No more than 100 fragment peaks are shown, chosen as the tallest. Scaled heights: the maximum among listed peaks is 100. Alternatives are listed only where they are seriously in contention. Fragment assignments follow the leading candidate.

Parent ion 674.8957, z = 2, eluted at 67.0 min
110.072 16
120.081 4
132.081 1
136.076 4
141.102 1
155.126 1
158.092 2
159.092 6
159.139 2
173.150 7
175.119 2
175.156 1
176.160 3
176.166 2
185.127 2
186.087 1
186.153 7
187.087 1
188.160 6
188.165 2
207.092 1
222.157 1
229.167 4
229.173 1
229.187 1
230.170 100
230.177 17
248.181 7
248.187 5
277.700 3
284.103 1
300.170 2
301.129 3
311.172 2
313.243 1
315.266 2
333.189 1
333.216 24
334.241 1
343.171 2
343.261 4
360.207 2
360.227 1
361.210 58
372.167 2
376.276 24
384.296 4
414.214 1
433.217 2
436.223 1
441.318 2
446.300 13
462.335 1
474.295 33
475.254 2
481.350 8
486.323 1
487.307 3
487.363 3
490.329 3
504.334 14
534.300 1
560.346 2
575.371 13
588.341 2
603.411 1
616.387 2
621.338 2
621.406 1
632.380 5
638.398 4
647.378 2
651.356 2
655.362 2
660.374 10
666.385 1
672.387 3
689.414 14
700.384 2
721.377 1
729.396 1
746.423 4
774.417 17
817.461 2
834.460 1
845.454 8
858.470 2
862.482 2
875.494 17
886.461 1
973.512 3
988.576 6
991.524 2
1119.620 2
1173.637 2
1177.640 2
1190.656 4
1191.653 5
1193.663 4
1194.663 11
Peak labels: 376.276 (y1 +K(tmt)); 504.334 (y2 +Q); 575.371 (y3 +A); 689.414 (y4 +N); 875.494 (y5 +W); 988.576 (y6 +I); 361.210 (b1 +(tmt)-M); 474.295 (b2 +I); 660.374 (b3 +W); 774.417 (b4 +N); 845.454 (b5 +A); 973.512 (b6 +Q); 486.323 (y2-H2O); 487.307 (y2-NH3); 672.387 (y4-NH3); 858.470 (y5-NH3); 333.216 (a1); 446.300 (a2); 632.380 (a3); 746.423 (a4); 817.461 (a5); 666.385 (precursor-NH3++); 158.092 (NA-CO internal); 186.087 (NA internal); 300.170 (IW internal); 301.129 (WN internal); 372.167 (WNA internal); 414.214 (IWN internal); 159.092 (imm(W)); 230.170 (tag ion)
Likeliest peptide: (tmt)-MIWNAQK(tmt) (confidence 99%)
Modified residues: a TMT 6/10/11-plex tag on the N-terminus and a TMT 6/10/11-plex tag on K7
Molecular formula: C56[13C]8H103N13[15N]2O14S
Theoretical neutral mass: 1347.7739 Da
Precursor error: +2.2 ppm
Bond coverage: 6 of 6
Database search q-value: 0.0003
Protein match: DNA-directed RNA polymerase II subunit RPB1 (POLR2A, P24928)
Residues: 986-992
Species: Homo sapiens

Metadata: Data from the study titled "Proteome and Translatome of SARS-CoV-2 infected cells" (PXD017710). Material from Homo sapiens was analysed. Sample conditions: run type: fraction series; material: cells; fraction: 8. Digestion of the proteins employed trypsin. How were the spectra acquired? On Q Exactive HF, using HCD.